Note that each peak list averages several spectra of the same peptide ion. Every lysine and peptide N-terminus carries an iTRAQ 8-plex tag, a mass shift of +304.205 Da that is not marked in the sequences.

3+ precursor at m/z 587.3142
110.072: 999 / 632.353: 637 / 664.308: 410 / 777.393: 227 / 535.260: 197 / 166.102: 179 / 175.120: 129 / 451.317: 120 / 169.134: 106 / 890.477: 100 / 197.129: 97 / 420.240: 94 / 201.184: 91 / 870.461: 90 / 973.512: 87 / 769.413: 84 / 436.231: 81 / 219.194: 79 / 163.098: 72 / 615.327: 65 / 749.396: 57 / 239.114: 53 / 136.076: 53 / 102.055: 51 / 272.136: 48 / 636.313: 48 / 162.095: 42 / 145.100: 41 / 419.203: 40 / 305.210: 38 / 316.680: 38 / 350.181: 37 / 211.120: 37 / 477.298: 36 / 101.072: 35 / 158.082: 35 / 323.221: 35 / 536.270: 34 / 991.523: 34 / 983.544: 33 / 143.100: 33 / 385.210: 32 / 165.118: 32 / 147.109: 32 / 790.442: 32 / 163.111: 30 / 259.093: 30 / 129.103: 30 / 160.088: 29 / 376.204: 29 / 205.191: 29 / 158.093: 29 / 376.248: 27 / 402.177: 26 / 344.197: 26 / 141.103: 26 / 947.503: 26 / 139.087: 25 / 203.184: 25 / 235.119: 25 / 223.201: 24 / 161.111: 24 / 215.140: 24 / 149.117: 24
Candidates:
1. DDEILTHPVFNR | 0.99
Modifications: only the fixed ones
Molecular formula: C71[13C]7H122N21[15N]O24
Calculated monoisotopic mass: 1758.9208 Da
Protein match: Glycine dehydrogenase (decarboxylating) (gcvP, P33195)
Taxon: Escherichia coli
Order not shown by the fragments: D2-E3, P8-V9, F10-N11
Assigned peaks: 102.055 immonium E, 110.072 immonium H, 158.093 y1-NH3+, 169.134 int. PV-CO, 175.120 y1+, 197.129 int. PV, 211.120 int. TH-CO, 215.140 int. LT, 235.119 int. HP, 239.114 int. TH, 272.136 y2-NH3+, 305.210 cleaved tag, 316.680 y5++, 344.197 int. PVF, 385.210 y6++, 419.203 y3-NH3+, 420.240 b1+, 436.231 y3+, 615.327 y5-NH3+, 632.353 y5+, 636.313 a3+, 664.308 b3+, 749.396 a4+, 769.413 y6+, 777.393 b4+, 870.461 y7+, 890.477 b5+, 973.512 b6-H2O+, 983.544 y8+, 991.523 b6+

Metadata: Biological source: Escherichia coli. Spectra were acquired by HCD fragmentation.